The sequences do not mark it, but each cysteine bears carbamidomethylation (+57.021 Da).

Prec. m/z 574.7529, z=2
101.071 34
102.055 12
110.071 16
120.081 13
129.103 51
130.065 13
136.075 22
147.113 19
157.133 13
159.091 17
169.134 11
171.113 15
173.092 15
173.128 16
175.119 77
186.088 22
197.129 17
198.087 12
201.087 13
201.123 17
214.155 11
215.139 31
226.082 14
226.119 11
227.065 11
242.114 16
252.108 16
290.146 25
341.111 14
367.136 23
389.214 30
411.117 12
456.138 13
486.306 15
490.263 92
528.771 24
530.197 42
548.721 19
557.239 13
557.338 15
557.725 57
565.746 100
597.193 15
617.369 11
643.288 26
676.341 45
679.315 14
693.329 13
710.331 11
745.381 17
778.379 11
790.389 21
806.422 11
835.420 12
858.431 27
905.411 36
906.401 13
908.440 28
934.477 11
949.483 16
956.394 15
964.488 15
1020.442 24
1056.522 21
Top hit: QDDNWTVDR
Est. probability: 99%
Close rivals: none close
Modifications: none; Precursor error: +1.6 ppm; Explained intensity: 38%; Bond coverage: 8 of 8; From protein: Pyridoxine/pyridoxamine 5'-phosphate oxidase (pdxH, Q9KKM4); Position in protein: 200-208; Taxon: Vibrio cholerae; Observed mass: 1147.491 Da; Stretches of unproven order: none
Fragment assignments:
ion	m/z
a(1)	101.07
immonium W	159.09
y(1)	175.12
b(2)-H2O	226.08
b(2)-NH3	227.07
y(2)	290.15
b(3)-H2O	341.11
y(3)	389.21
b(4)-NH3	456.14
y(4)	490.26
precursor-H2O^2	565.75
y(5)	676.34
y(6)	790.39
y(7)	905.41
y(8)	1020.44

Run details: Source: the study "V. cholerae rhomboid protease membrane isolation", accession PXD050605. The sample comes from Vibrio cholerae O1 biovar El Tor str. N16961. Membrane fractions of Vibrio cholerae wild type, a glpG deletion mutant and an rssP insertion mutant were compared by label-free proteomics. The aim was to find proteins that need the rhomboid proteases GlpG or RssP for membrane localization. Recorded for this sample: strain: N16961; material: membrane fraction; fraction: gel band 10. The digestion used trypsin. Acquisition was done on Orbitrap Fusion Lumos.